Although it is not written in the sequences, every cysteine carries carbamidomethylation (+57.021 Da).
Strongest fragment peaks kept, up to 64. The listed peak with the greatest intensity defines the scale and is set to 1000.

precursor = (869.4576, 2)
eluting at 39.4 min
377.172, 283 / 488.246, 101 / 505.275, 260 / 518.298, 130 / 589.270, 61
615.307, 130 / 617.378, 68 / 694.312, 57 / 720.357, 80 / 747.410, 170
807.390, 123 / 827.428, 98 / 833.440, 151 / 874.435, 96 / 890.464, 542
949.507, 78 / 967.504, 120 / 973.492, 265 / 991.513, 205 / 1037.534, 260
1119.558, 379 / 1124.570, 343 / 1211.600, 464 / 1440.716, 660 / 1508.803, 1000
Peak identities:
| m/z | ion |
|---|---|
| 505.275 | y4 |
| 747.410 | y6 |
| 1119.558 | y10 |
| 1440.716 | y13 |
| 991.513 | b10 |
| 1508.803 | b14 |
| 488.246 | y4-NH3 |
| 874.435 | b9-H2O |
| 973.492 | b10-H2O |
| 518.298 | internal-IEKF |
Assignment: ALISSFGSEVIEKFPN (prob. 90%)
PTMs: none
Chemical formula: C80H124N18O25
Calculated mass: 1736.8985 Da
Mass error: +1.2 ppm
Share of listed intensity explained: 53%
Bond coverage: 5 of 15
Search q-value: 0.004
Peptide ends: one end was not made by the enzyme
Order taken from the database: A1-I3, S4-F6, G7-V10, I11-E12, K13-F14, P15-N16

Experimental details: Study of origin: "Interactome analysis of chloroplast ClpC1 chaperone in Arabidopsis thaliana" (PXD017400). The specimen is from Arabidopsis thaliana. Experimental condition: material: rosette leaf, StrepTactin affinity eluate. Proteins were subjected to digestion with trypsin. Instrument = Q Exactive.